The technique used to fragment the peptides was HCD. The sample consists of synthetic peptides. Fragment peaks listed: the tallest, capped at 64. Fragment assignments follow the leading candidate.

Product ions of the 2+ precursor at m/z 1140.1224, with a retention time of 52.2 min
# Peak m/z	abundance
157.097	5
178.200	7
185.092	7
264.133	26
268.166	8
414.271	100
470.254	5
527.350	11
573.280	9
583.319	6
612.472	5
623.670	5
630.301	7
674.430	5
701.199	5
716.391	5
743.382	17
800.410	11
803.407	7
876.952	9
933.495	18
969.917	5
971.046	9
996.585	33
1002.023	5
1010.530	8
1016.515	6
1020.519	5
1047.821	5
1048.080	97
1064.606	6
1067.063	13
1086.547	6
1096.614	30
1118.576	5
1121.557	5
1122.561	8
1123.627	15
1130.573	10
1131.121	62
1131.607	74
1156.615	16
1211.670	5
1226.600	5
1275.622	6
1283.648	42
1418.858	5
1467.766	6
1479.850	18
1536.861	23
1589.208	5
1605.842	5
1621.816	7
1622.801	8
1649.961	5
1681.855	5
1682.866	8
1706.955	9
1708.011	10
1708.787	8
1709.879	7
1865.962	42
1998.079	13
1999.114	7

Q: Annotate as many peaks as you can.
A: 414.27 (y4), 1048.08 (y21^2), 1131.61 (precursor-NH3^2), 1131.12 (precursor-H2O^2), 1283.65 (b13), 1865.96 (b19), 996.59 (y10), 1096.61 (y22^2), 264.13 (b3-H2O), 1536.86 (y15), 1479.85 (y14), 933.50 (b19^2), 743.38 (b8), 1156.62 (y11), 1123.63 (b12), 1067.06 (b22^2), 1998.08 (y20), 527.35 (y5), 800.41 (b9), 971.05 (y19^2), 1706.96 (y17), 876.95 (b18^2), 573.28 (b6), 268.17 (int LGP), 1010.53 (b11), 803.41 (b17^2), 630.30 (b7), 185.09 (b2), 1649.96 (y16), 674.43 (y6), 157.10 (a2), 1605.84 (b17)

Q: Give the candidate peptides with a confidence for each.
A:
- SPPGPHGLGPLLC[Carbamidomethyl]PPGAFLPGLK - near certain

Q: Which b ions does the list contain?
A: b2, b6, b7, b8, b9, b11, b12, b13, b17, b18, b19 and b22.